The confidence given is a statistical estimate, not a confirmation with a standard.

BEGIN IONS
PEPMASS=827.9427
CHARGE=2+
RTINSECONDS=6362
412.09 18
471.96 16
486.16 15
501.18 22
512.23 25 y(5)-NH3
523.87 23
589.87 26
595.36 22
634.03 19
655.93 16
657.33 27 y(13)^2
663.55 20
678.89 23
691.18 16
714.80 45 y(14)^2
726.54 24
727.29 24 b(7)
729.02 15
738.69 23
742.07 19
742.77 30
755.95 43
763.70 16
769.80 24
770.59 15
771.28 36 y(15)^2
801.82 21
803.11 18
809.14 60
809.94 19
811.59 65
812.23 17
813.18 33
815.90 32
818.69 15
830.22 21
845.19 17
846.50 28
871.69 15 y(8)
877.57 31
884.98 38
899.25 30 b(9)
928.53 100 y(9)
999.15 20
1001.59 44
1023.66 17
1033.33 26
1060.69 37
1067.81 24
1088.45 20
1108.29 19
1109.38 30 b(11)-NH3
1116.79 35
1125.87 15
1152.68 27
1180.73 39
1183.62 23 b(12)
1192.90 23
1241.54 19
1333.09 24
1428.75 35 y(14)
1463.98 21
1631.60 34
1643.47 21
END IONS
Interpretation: LLDQGEAGDNIGALLR
Confidence: 0.99
PTMs: none
Calculated mass: 1653.8686 Da
Mass error: +1.4 ppm
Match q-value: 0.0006
Organism: Desulfovibrio falkowii
Measured neutral mass: 1653.871 Da
Stretches of unproven order: Q4-A7, N10-G12, A13-R16

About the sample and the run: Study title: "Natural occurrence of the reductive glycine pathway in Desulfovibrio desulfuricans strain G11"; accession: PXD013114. The specimen is from Desulfovibrio falkowii. Sample details: strain: G11 (DSM 7057); material: cells; medium: heterotrophic (acetate/H2/CO2/sulphate); time: late exponential phase. Digestion enzyme: trypsin. How were the spectra acquired? On LTQ Orbitrap, using CID. The fragment scans are low resolution (about ±0.5 m/z).